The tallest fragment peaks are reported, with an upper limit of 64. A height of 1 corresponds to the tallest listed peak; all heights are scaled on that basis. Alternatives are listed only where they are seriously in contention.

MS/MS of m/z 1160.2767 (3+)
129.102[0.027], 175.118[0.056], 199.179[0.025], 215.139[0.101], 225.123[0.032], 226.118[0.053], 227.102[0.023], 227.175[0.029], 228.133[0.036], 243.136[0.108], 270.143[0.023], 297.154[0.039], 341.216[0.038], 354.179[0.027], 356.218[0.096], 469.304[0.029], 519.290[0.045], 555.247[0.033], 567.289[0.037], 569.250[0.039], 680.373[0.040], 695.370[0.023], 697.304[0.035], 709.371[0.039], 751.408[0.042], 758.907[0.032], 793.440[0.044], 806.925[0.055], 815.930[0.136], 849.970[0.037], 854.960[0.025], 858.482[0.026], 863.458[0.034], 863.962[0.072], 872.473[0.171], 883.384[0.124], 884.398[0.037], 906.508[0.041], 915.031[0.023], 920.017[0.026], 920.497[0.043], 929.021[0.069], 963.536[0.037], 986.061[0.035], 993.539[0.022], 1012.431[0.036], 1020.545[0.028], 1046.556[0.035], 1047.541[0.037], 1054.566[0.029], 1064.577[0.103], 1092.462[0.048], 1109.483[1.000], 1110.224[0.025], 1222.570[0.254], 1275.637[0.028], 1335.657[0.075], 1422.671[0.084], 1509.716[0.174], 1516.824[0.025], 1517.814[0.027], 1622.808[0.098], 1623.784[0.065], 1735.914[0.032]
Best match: EILLKNHSEPQAGVNLLLSSLIPEWQSC[+57.0215]FR
Certainty: 99%
Monoisotopic mass: 3477.8079 Da | Precursor mass error: +0.1 ppm | Residues whose order the peaks leave open: E1-I2, K5-E9, P10-G13, S27-F29
Assignments:
175.118 y1
569.250 y4
697.304 y5
883.384 y6
1012.431 y7
1109.483 y8
555.247 y8++
1222.570 y9
1335.657 y10
1422.671 y11
1509.716 y12
1622.808 y13
1735.914 y14
243.136 b2
356.218 b3
469.304 b4
1064.577 b9
709.371 b13++
1516.824 b14
758.907 b14++
815.930 b15++
872.473 b16++
929.021 b17++
1092.462 y8-NH3
225.123 b2-H2O
1046.556 b9-H2O
1047.541 b9-NH3
806.925 b15-H2O++
863.458 b16-H2O++
863.962 b16-NH3++
920.017 b17-H2O++
920.497 b17-NH3++
1020.545 b19-NH3++
215.139 a2
199.179 int IL-CO
226.118 int PQ
227.102 int EP
227.175 int IL
228.133 int NL
297.154 int PQA
341.216 int NLL
354.179 int PQAG
567.289 int PQAGVN

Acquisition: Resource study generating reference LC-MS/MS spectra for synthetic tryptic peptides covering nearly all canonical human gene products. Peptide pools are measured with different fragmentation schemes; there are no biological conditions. Sample details: run type: standard. Fragmentation was carried out by HCD. No biological sample was used; the peptides were synthesised.